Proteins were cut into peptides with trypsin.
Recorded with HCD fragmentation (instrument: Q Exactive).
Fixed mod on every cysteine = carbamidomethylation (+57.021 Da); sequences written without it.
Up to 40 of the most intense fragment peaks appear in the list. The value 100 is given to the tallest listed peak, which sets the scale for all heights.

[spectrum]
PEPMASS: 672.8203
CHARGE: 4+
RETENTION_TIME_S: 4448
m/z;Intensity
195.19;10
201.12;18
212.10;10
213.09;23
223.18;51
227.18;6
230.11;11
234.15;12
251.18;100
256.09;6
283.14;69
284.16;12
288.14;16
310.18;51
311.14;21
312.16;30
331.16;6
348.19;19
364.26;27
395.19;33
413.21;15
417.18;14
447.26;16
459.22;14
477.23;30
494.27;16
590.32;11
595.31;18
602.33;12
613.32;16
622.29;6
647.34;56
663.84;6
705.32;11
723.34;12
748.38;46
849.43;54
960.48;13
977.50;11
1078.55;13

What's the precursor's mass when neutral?
Multiplying (m/z − 1.00728) by 4 gives a neutral mass of 2687.252 Da.

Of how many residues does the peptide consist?
24 residues.

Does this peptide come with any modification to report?
No reportable modification.

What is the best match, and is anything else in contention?
1. YFPDVTVTWEVDGTTQTTGIENSK, 0.99

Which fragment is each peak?
a2 283.14
y6 647.34
y8 849.43
y7 748.38
int PDV 312.16
y4 477.23
int PD 213.09
b2 311.14
y3 348.19
int VT 201.12
int PDVTVT 613.32
int TW 288.14
int PDVT 413.21
y4-H2O 459.22
int TWE 417.18
y10 1078.55
y9-NH3 960.48
b6 723.34
y2 234.15
y9 977.50
y4-H2O^2 230.11
b6-H2O 705.32
y5 590.32
b5 622.29
y3-NH3 331.16

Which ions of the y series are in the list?
y2, y3, y4, y5, y6, y7, y8, y9 and y10.

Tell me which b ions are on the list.
b2, b5 and b6.

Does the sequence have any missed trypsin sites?
Missed sites: 0.

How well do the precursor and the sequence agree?
The error is -3.0 ppm relative to the theoretical m/z of 672.8223.